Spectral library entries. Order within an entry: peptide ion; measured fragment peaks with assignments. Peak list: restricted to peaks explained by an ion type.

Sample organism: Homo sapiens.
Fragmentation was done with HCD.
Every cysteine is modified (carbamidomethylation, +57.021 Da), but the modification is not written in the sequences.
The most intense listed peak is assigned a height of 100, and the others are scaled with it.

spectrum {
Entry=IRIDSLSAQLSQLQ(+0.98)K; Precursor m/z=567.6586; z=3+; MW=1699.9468
#mass,Relative intensity,ion
129.102,11,y1-H2O+
130.086,10,y1-NH3+
131.082,13,internal SA-CO
147.113,21,y1+
159.076,17,internal SA
173.129,11,internal SL-CO
200.103,20,internal AQ
201.123,10,internal SL
216.097,9,internal SQ
242.150,5,internal QL
258.144,8,y2-H2O+
276.156,12,y2+
287.135,8,internal SAQ
329.182,9,internal QLS
384.224,15,b7-H2O++
389.239,15,y3+
393.229,12,b7++
414.234,18,y7-H2O++
419.743,13,b8-H2O++
498.304,11,b4+
517.298,9,y4+
550.301,13,y10-NH3++
585.336,46,b5+
604.330,100,y5+
670.426,12,a6+
698.418,54,b6+
717.412,81,y6+
767.440,42,b7-H2O+
785.451,48,b7+
827.458,6,y7-H2O+
828.449,38,y7-NH3+
845.471,42,y7+
856.487,36,b8+
916.509,18,y8+
984.548,38,b9+
1003.544,15,y9+
}
Confidence: 99%

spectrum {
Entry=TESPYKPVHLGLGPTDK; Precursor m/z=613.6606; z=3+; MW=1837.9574
#mass,Relative intensity,ion
110.072,16,imm H
129.102,51,y1-H2O+
130.086,16,y1-NH3+
136.076,16,imm Y
147.113,26,y1+
157.097,13,internal SP-CO
185.092,23,internal SP
199.108,15,internal PT
203.103,87,a2+
231.097,100,b2+
233.129,19,internal PY-CO
261.124,18,internal PY
292.166,17,internal YK
318.130,21,b3+
389.217,14,internal PYK
460.241,16,y4+
469.258,23,y9++
507.953,31,y14+++
511.256,26,b9-H2O++
511.757,27,b9-H2O++ isotope
517.262,39,y5+
520.265,18,b9++
536.963,44,y15+++
537.298,49,y15+++ isotope
567.320,19,y11++
607.655,14,precursor-H2O+++
630.347,17,y6+
631.367,28,y12++
687.367,96,y7+
712.900,16,y13++
722.401,12,internal PYKPVH
761.427,56,y14++
800.452,50,y8+
804.940,79,y15++
937.510,15,y9+
1021.504,27,b9-H2O+
1133.632,77,y11+
}
Confidence: 99%

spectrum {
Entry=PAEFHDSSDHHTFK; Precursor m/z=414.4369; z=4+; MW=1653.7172
#mass,Relative intensity,ion
102.055,12,imm E
110.072,100,imm H
120.081,38,imm F
129.102,49,y1-H2O+
130.086,31,y1-NH3+
141.102,18,a2+
147.113,38,y1+
157.061,5,internal SS-H2O
169.097,12,b2+
173.092,11,internal AE-CO
175.072,10,internal SS
201.087,9,internal AE
203.066,8,internal DS
221.128,6,internal TF-CO
239.114,9,internal HT
249.123,4,internal TF
253.093,7,internal HD
257.642,4,y4-H2O++
266.647,19,y4++
275.124,7,internal HH
285.136,10,internal FH
291.636,5,b5++
294.182,7,y2+
298.140,13,b3+
335.177,18,y5++
349.151,9,b6++
375.154,5,b10+++
392.664,5,b7++
395.229,10,y3+
409.934,4,precursor-H2O++++
410.182,5,precursor-NH3++++
453.200,7,y11+++
479.721,5,y8++
493.693,7,b9++
514.277,5,y4-H2O+
528.230,5,y9-H2O++
532.289,9,y4+
537.234,8,y9++
605.762,4,y10++
606.267,5,y10++ isotope
986.375,5,b9+
}
Confidence: 99%

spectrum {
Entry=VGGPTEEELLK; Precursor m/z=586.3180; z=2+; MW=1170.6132
#mass,Relative intensity,ion
127.088,13,internal GP-CO
129.103,20,a2+
130.087,12,y1-NH3+
147.114,27,y1+
155.083,15,internal GP
157.098,25,b2+
171.114,6,internal PT-CO
181.099,3,internal PT-H2O
199.109,7,internal PT
212.104,6,internal GGP
214.120,14,b3+
256.131,8,internal GPT
260.199,18,y2+
313.154,4,internal GGPT
328.155,3,internal PTE
373.283,11,y3+
394.212,4,b5-H2O+
422.229,17,y7-H2O++
431.237,3,y7++
457.196,4,internal PTEE
470.756,11,y8-H2O++
479.762,100,y8++
499.267,27,y9-H2O++
502.327,14,y4+
508.273,33,y9++
523.256,3,b6-H2O+
527.778,17,y10-H2O++
536.784,6,y10++
577.313,5,precursor-H2O++
631.371,31,y5+
699.328,5,internal PTEEEL
742.403,4,y6-H2O+
760.414,44,y6+
843.445,5,y7-H2O+
861.462,55,y7+
958.514,27,y8+
1015.538,30,y9+
1054.556,6,y10-H2O+
1072.559,100,y10+
}
Confidence: 99%

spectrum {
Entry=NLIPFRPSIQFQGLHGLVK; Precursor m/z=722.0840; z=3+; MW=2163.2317
#mass,Relative intensity,ion
183.112,5,internal SI-H2O
200.139,49,a2+
201.124,1,internal SI
228.134,40,b2+
246.181,1,y2+
308.172,1,internal GLH
323.208,2,b3-H2O+
324.191,1,b3-NH3+
341.218,22,b3+
341.256,1,y3-H2O+
401.230,4,internal PFR
407.240,1,internal HGLV
416.287,7,y4+
553.344,6,y5+
646.372,2,y17+++
698.401,1,internal PFRPSI
834.484,1,y8-NH3+
851.513,1,y8+
863.997,1,y15++
903.510,5,b16++
904.011,14,y16-NH3++
912.518,100,y16++
960.557,1,y17-NH3++
969.062,15,y17++
998.586,4,y9+
1423.815,3,y13+
}
Confidence: 99%